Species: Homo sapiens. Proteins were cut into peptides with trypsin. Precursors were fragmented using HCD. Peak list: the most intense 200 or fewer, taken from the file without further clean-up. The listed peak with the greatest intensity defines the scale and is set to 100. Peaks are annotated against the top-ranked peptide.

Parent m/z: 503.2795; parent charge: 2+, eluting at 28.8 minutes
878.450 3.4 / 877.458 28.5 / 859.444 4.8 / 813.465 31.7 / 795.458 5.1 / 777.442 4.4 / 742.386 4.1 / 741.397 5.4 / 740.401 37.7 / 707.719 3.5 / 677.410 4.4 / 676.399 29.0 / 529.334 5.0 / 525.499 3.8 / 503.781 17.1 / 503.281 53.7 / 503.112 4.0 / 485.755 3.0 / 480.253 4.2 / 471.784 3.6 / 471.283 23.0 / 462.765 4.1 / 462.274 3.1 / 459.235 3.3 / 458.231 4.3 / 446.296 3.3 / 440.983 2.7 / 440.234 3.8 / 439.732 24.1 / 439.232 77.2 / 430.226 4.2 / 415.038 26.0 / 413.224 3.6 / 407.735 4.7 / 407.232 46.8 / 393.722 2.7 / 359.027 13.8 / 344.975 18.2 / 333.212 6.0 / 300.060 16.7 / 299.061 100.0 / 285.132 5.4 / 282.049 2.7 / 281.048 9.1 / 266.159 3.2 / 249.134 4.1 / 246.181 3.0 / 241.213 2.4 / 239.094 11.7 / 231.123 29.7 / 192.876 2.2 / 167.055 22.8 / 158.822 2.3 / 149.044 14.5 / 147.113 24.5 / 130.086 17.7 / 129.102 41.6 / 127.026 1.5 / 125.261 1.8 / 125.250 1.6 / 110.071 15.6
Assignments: 110.071 = imm. H, 129.102 = y1-H2O+, 130.086 = y1-NH3+, 147.113 = y1+, 246.181 = y2+, 249.134 = b2-NH3+, 266.159 = b2+, 333.212 = y3+, 407.232 = y7-CH4SO++, 407.735 = y7-CH4SO++ isotope, 413.224 = b3+, 430.226 = b7++, 439.232 = y7++, 439.732 = y7++ isotope, 440.234 = y7++ 2nd isotope, 446.296 = y4+, 471.283 = parent-CH4SO++, 471.784 = parent-CH4SO++ isotope, 503.281 = parent++, 503.781 = parent++ isotope, 529.334 = y5-CH4SO+, 676.399 = y6-CH4SO+, 740.401 = y6+, 813.465 = y7-CH4SO+, 859.444 = b7+, 877.458 = y7+
Candidates: {"KHFM[Oxidation]LSVK": 0.99}
Mods: oxidation on M4; Calculated monoisotopic mass: 1004.5477 Da; Intensity explained: 60%; Protein: Recombining binding protein suppressor of hairless (RBPJ, Q06330); Residues: 137-144; Protein's organism: Homo sapiens; Neutral mass: 1004.544 Da